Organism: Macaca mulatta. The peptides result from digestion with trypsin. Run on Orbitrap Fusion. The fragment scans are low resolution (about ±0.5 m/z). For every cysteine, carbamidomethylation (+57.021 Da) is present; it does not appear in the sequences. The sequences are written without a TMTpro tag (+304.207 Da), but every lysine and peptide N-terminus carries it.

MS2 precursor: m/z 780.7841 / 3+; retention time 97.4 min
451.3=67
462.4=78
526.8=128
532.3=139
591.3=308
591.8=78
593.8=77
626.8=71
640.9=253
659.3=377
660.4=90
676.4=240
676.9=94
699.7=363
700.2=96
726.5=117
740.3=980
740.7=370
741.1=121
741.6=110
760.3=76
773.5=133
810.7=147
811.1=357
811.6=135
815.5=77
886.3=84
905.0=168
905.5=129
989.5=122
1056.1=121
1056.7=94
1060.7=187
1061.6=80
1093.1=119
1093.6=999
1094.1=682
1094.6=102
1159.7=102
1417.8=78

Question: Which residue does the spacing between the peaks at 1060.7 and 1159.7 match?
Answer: Peak-to-peak difference 99.0; matches valine (V), residue mass 99.1.

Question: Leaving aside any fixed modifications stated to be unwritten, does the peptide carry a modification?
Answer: No modifications to list.

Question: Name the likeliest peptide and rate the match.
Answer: KSVEEVASEIQPFLR
Certainty: firm
Close rivals: none

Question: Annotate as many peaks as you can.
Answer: y4 532.3 | y6 773.5 | y8 989.5 | y9 1060.7 | y10 1159.7 | y12 1417.8 | b3^2 462.4 | b4^2 526.8 | b5^2 591.3 | b6^2 640.9 | b7^2 676.4 | b11^2 905.0 | y9 13C 1061.6